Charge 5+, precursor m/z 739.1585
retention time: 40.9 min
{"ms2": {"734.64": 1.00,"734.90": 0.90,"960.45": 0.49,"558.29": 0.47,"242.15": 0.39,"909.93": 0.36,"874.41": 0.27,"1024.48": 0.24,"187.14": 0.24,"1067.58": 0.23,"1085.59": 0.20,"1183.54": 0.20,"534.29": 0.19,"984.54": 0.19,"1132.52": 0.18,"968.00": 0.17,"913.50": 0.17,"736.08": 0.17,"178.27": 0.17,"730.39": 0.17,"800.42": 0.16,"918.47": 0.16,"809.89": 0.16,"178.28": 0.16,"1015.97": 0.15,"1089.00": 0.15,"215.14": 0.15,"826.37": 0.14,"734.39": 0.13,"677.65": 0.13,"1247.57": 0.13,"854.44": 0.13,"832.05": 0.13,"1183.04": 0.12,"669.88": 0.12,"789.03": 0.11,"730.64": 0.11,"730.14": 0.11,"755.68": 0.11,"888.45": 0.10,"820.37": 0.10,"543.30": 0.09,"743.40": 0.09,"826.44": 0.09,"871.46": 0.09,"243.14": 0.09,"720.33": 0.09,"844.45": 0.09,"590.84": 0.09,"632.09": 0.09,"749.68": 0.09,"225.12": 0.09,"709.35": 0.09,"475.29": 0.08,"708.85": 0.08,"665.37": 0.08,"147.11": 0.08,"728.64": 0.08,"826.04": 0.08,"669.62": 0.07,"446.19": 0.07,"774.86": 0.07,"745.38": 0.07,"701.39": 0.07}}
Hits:
#1 LQLSKDDIATIETSEQTAEAMHYDISKDPNAEK: confident
Mods: none
Calculated monoisotopic mass: 3690.7571 Da
Error: -0.3 ppm
Explained intensity: 53%
From protein: Little elongation complex subunit 2 (ICE2, Q659A1)
Species: Homo sapiens
Precursor neutral mass: 3690.756 Da
Fragment assignments: y1 (147.11) | int(TI-28) (187.14) | int(TI) (215.14) | b2-17 (225.12) | b2 (242.15) | int(IE) (243.14) | int(SKDD) (446.19) | b10-18^2+ (534.29) | b10^2+ (543.30) | y5 (558.29) | b11-18^2+ (590.84) | y12^2+ (708.85) | y12^2+ 13C (709.35) | y21^3+ (789.03) | b7 (800.42) | y14^2+ (809.89) | y22^3+ (832.05) | y15^2+ (874.41) | y8 (888.45) | y16^2+ (909.93) | b8 (913.50) | y17^2+ (960.45) | b9 (984.54) | y18-17^2+ (1015.97) | y18^2+ (1024.48) | b10-18 (1067.58) | b10 (1085.59) | y19^2+ (1089.00) | y20^2+ (1132.52) | y21^2+ (1183.04) | y21^2+ 13C (1183.54) | y22^2+ (1247.57)

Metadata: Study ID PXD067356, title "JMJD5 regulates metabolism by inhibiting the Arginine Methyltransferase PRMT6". Species in the dataset: Homo sapiens and Mus musculus. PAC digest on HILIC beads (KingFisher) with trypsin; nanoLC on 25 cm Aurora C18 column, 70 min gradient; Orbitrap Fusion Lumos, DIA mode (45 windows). Conditions of this sample: genotype: JMJD5 wild type. The proteins were cleaved with trypsin. Which instrument and fragmentation? Orbitrap Fusion Lumos and HCD.